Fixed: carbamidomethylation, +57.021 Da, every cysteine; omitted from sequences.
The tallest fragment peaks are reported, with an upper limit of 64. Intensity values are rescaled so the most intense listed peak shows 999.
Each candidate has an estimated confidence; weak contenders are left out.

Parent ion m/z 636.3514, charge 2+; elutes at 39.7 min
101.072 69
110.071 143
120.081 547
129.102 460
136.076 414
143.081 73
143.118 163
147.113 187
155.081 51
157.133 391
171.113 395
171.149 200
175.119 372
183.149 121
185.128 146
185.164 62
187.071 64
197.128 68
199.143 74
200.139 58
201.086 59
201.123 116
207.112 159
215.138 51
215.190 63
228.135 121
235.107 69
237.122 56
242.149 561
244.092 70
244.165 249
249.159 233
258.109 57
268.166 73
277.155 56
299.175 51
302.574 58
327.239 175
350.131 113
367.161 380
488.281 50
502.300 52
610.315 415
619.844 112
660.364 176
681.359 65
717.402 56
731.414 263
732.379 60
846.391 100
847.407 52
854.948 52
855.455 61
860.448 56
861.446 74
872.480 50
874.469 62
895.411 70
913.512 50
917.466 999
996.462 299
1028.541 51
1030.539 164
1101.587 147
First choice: VAAIGEATAEALR
Confidence: 0.99
Competing matches: none
PTMs: none; Precursor mass error: +0.1 ppm; Intensity explained: 29%; Bond coverage: 7 of 12; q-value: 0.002; Taxon: Frankia alni; Neutral mass: 1270.688 Da
Assigned peaks: y1 at 175.119, y4 at 488.281, y6 at 660.364, y8 at 860.448, y9 at 917.466, y11 at 1101.587, b2 at 171.113, b3 at 242.149, a2 at 143.118, GEA internal at 258.109

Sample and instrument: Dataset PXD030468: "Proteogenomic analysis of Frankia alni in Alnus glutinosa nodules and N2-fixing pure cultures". The sample is from Frankia alni. Sample details: strain: ACN14a. Peptides were generated by digestion with trypsin. Analysis was carried out on Q Exactive HF.